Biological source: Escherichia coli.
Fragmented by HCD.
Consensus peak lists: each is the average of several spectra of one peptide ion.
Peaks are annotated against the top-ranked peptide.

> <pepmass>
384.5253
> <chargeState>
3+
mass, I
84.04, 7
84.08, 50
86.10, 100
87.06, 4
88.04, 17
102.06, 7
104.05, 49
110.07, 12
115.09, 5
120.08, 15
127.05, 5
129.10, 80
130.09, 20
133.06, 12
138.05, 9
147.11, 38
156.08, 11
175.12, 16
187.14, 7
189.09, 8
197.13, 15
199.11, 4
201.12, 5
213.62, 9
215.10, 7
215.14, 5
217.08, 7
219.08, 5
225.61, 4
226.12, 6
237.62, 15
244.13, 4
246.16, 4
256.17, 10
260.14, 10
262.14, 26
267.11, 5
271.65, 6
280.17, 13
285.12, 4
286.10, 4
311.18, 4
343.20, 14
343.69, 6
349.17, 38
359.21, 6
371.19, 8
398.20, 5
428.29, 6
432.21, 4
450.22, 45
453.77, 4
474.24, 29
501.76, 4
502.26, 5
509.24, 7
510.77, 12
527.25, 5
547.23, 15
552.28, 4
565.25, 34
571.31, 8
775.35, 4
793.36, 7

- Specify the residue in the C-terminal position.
  K (lysine).

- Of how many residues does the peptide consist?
  Number of residues: 10.

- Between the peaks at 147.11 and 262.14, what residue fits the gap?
  The match is aspartate (D): gap 115.03, residue mass 115.03.

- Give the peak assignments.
  immonium K-NH3 at 84.08; immonium L/I at 86.10; immonium D at 88.04; immonium M at 104.05; y1-H2O at 129.10; y1-NH3 at 130.09; y1 at 147.11; int. TS at 189.09; int. VD at 215.10; int. DT at 217.08; y4++ at 225.61; b4++ at 237.62; y2-H2O at 244.13; b2 at 260.14; y2 at 262.14; int. KVD at 343.20; y3 at 349.17; b3 at 359.21; y4-H2O at 432.21; y4 at 450.22; b4 at 474.24; y9-H2O++ at 501.76; y9-H2O++ isotope at 502.26; y5-H2O at 547.23; y5 at 565.25; y7-H2O at 775.35; y7 at 793.36

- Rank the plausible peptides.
  - MKVDIDTSDK (99%)

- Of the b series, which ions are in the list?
  b2, b3 and b4.

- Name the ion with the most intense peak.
  The peak at m/z 86.10 belongs to immonium L/I, i.e. the immonium ion of leucine or isoleucine.

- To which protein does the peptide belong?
  PFL-like enzyme TdcE (tdcE, P42632), residues 1 to 10.